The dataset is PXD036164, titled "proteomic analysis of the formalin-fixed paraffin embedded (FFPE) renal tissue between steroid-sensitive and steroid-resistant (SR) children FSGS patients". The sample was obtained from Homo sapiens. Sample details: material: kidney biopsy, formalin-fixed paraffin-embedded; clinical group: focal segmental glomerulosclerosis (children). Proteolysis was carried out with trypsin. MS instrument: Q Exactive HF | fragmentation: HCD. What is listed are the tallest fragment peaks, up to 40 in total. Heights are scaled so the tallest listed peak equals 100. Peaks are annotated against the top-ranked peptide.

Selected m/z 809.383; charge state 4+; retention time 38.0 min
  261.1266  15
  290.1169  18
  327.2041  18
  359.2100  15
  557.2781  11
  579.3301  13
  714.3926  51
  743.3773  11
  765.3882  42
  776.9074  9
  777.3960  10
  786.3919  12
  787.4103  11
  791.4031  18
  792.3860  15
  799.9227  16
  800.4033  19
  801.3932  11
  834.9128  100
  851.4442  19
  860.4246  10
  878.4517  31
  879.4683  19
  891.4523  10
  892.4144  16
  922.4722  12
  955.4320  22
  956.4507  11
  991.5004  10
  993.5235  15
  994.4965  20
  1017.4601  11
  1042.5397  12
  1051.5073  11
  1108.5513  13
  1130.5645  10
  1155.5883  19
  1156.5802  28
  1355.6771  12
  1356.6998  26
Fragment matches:
y6	714.3926
y7 +H	851.4442
y8 +A	922.4722
y9 +A	993.5235
y10 +D	1108.5513
y14²⁺	786.3919
y15²⁺ +P	834.9128
y16²⁺ +I	891.4523
b3 +AAM[+15.9949]	290.1169
Peptide: AAM[+15.9949]FPETLDEGM[+15.9949]QIPSTQFDAAHPTNVQR
Confidence: 0.90
Runners-up: none in contention
PTMs: oxidation on M3 and oxidation on M12; Chemical formula: C138H212N38O48S2; Explained intensity: 33%; Bonds covered: 9 of 28; Species: Homo sapiens